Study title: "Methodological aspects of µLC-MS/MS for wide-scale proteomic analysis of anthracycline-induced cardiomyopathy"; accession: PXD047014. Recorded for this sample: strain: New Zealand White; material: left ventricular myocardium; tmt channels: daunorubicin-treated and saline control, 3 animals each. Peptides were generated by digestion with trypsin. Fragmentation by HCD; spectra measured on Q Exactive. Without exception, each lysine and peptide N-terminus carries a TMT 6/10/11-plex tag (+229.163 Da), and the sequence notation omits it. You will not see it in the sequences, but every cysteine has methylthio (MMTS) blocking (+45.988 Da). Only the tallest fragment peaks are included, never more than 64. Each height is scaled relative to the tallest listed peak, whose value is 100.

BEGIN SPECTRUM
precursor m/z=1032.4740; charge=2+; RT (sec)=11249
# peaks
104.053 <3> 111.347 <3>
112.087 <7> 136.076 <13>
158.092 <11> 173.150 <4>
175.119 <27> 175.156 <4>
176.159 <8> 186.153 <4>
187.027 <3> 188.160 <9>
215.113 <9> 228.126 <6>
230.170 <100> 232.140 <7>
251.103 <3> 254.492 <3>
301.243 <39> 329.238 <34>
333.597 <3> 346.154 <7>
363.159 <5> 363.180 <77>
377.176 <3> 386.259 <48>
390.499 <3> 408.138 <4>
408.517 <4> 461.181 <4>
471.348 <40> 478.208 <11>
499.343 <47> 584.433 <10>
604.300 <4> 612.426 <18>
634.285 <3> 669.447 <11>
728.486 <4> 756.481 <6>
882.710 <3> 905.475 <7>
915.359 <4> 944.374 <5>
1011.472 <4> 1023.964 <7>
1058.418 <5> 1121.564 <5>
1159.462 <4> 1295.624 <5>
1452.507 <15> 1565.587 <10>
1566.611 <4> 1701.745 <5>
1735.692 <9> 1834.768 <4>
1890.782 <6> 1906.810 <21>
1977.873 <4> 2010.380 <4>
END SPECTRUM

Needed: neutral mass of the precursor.
Result 2062.933 Da; calc: (m/z − 1.00728) × 2.

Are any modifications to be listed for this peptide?
No modification to report.

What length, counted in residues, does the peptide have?
17 amino acid residues.

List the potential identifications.
1. VGLIGSCTNSSYEDMGR (confidence 0.99)

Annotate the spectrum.
intact tag (230.17), y3 (363.18), b2 (386.26), b3 (499.34), a3 (471.35), a1 (301.24), b1 (329.24), y1 (175.12), b4 (612.43), y13 (1452.51), Imm-Y (136.08), y4 (478.21), b5 (669.45), y1-NH3 (158.09), y14 (1565.59), a4 (584.43), y2-NH3 (215.11), y16 (1735.69), y2 (232.14), y3-NH3 (346.15), b7 (905.48), Imm-R-NH3 (112.09), precursor-NH3(2+) (1023.96), b6 (756.48), y9 (1058.42), y8 (944.37), b14 (1701.75), y4-NH3 (461.18), a6 (728.49), y10 (1159.46), internal YED (408.14), Imm-M (104.05), internal SY (251.10)